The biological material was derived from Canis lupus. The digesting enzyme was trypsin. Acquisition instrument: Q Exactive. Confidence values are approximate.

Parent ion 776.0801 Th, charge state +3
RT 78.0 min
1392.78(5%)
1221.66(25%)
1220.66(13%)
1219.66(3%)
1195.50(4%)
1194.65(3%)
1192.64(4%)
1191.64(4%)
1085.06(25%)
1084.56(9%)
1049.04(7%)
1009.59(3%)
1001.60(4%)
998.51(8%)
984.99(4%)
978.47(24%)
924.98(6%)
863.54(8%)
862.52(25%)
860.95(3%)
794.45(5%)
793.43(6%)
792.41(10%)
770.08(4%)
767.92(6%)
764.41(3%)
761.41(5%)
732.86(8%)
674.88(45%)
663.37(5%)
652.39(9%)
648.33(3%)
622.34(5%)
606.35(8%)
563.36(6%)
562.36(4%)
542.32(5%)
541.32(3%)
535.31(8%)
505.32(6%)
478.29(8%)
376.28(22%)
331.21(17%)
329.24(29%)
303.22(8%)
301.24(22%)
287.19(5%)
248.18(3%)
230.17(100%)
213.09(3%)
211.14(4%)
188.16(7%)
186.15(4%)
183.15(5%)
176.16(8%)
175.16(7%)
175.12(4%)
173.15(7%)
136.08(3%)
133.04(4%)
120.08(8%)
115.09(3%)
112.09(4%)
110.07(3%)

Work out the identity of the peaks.
112.09  imm. R-NH3
120.08  imm. F
133.04  imm. C(cam)
230.17  intact tag
303.22  a(1)
331.21  b(1)
376.28  y(1)
478.29  b(2)
505.32  y(2)
535.31  b(3)
606.35  b(4)
652.39  y(3)
663.37  b(5)
674.88  y(9)++
732.86  b(12)++
764.41  a(6)
767.92  y(11)++
770.08  precursor-H2O+++
792.41  b(6)
860.95  y(13)++
862.52  y(5)
924.98  y(15)++
978.47  b(8)
998.51  y(16)++
1001.60  y(6)-NH3

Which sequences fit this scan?
[+229.1629]-TFGAGEADC[+57.0215]GLRPLFEK[+229.1629], 0.99

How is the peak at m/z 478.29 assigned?
Peak m/z 478.29 -> b(2): the first 2 residues (TF), charge 1+.

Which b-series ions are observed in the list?
b1, b2, b3, b4, b5, b6, b8 and b12.

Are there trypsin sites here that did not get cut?
Missed sites: 0.

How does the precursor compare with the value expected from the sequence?
m/z calculated: 776.0804. Resulting error: -0.4 ppm.